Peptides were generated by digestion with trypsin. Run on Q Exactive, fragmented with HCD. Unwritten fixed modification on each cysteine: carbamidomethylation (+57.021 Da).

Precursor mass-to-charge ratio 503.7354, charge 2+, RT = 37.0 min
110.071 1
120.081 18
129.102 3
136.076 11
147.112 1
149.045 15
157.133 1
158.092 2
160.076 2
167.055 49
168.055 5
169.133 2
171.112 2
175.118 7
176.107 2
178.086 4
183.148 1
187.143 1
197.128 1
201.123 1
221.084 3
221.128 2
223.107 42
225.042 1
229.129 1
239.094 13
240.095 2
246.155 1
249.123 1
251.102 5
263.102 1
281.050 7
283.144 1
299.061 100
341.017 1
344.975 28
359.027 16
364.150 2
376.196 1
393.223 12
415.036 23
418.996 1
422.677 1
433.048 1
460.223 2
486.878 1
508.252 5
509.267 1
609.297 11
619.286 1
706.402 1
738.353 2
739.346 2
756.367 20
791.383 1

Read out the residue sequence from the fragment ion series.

Converting the precursor at m/z 503.7354 (2+) to neutral mass gives 1005.456 Da.

y series from the C-terminal end, starting value H2O + H+ (19.018):
y1 175.118: +156.100 = R
y2 246.155: +71.037 = A
y3 393.223: +147.068 = F
y4 508.252: +115.029 = D
y5 609.297: +101.045 = T
y6 756.367: +147.070 = F
Intact peptide (MH+) less the final y ion: 250.10 = a gap that may be S + Y (this step gives no order)

Reading, N- to C-terminus: <250.10>FTDFAR (unresolved stretches are given as masses).

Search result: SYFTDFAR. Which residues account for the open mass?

SY weighs 250.095, for the gap of 250.10.
The peptide's calculated mass is 1005.456 Da.

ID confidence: near certain, 99%
Ion assignments:
m/z 120.08: imm(F)
m/z 136.08: imm(Y)
m/z 158.09: y1-NH3
m/z 175.12: y1
m/z 223.11: a2
m/z 229.13: y2-NH3
m/z 246.16: y2
m/z 251.10: b2
m/z 364.15: int(FTD)
m/z 376.20: y3-NH3
m/z 393.22: y3
m/z 460.22: y7++
m/z 508.25: y4
m/z 609.30: y5
m/z 738.35: y6-H2O
m/z 739.35: y6-NH3
m/z 756.37: y6